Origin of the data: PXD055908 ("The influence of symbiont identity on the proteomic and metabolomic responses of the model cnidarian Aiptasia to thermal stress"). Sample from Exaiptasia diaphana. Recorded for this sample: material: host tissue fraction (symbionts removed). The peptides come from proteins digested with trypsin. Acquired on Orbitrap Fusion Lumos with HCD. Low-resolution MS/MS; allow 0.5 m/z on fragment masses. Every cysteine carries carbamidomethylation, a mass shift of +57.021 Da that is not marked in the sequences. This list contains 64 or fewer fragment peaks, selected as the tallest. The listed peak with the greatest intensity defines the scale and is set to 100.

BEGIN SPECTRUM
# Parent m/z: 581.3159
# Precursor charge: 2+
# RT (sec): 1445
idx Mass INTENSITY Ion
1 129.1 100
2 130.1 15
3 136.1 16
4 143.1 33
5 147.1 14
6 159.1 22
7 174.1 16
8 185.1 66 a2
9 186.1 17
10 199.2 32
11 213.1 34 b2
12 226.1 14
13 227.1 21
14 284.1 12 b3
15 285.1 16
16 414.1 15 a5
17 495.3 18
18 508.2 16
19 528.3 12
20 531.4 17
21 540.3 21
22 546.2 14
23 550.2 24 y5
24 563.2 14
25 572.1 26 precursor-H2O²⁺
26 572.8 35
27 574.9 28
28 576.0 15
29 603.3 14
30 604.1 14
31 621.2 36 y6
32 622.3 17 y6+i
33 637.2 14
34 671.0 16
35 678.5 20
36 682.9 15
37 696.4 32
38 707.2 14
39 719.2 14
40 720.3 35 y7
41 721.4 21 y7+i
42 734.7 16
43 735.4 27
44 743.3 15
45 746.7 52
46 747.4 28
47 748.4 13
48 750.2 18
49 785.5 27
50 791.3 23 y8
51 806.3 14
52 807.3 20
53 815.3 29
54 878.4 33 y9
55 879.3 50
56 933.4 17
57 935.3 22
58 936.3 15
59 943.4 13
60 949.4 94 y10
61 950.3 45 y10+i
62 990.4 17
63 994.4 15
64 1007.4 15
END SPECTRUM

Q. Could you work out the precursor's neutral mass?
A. From (m/z − 1.00728) × 2 we get 1160.617 Da.

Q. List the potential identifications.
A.
- VIASAVANSSSR, secure

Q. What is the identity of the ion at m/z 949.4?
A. That peak, m/z 949.4, is y10: the last 10 residues (ASAVANSSSR), charge 1+.

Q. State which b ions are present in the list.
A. b2 and b3.

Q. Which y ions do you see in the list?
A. y5, y6, y7, y8, y9 and y10.